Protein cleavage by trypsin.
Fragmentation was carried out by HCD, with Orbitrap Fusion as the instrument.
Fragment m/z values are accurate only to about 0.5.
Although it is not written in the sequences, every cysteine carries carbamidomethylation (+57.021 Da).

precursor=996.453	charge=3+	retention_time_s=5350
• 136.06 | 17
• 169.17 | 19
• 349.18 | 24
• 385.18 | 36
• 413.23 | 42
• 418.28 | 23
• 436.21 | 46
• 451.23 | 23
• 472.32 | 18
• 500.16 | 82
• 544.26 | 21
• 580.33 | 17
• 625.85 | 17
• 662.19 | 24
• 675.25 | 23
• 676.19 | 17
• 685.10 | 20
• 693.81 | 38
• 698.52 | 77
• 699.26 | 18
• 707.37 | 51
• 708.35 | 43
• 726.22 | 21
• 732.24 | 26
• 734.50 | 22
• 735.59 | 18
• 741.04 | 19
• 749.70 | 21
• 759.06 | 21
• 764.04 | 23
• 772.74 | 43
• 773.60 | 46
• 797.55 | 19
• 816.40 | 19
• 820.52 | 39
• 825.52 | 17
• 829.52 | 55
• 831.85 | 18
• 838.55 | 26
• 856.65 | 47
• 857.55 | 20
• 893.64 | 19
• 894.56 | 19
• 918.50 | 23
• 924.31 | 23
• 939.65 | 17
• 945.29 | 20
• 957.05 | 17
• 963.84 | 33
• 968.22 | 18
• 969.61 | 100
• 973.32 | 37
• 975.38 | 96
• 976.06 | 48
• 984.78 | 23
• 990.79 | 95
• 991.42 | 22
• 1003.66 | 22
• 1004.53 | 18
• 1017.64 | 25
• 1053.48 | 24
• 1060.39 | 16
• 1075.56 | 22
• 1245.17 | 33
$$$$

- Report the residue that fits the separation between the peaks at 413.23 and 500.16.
  Measured gap 86.93 versus residue mass 87.03: a match to serine (S).

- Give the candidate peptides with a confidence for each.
  AM[Oxidation]GHSPAGLFGFSHMLGGYCGGQAEYLR
Match confidence: near certain

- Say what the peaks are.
  - 136.06: imm Y
- 413.23: b4
- 451.23: y3
- 472.32: a5 or b14+++
- 500.16: b5
- 580.33: y4
- 698.52: b14-H2O++
- 699.26: b20+++
- 707.37: b14++
- 764.04: b15-H2O++
- 772.74: b15++
- 820.52: b16-H2O++ or b9-H2O
- 829.52: b16++
- 838.55: b9
- 856.65: y15++
- 893.64: y8
- 968.22: b19++
- 973.32: y17++
- 990.79: p-H2O+++
- 1053.48: y9
- 1075.56: y19++

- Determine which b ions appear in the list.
  b4, b5, b9, b14, b15, b16, b19 and b20.